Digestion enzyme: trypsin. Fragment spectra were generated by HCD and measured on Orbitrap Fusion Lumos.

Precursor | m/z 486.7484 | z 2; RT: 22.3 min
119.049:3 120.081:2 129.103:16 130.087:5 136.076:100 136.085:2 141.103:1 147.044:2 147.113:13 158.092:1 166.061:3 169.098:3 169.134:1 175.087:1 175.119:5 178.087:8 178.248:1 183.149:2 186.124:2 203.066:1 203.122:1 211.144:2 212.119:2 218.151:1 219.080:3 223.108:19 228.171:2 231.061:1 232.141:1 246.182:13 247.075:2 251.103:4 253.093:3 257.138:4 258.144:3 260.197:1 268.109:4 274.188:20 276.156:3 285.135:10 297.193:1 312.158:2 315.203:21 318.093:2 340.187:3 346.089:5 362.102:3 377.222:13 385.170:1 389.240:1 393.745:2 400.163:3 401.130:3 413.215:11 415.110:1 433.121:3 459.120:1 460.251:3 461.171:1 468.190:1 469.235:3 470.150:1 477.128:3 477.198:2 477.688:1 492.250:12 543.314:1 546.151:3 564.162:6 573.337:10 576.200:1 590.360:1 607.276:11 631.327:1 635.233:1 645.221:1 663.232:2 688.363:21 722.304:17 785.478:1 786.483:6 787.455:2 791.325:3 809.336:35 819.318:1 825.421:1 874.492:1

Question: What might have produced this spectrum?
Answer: FHDLGEVR 0.99

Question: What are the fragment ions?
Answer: {"imm F": 120.081, "y1-NH3": 158.092, "y1": 175.119, "a2": 257.138, "y2": 274.188, "b2": 285.135, "b3": 400.163, "y7++": 413.215, "y4": 460.251, "y5": 573.337, "y6": 688.363, "y7": 825.421}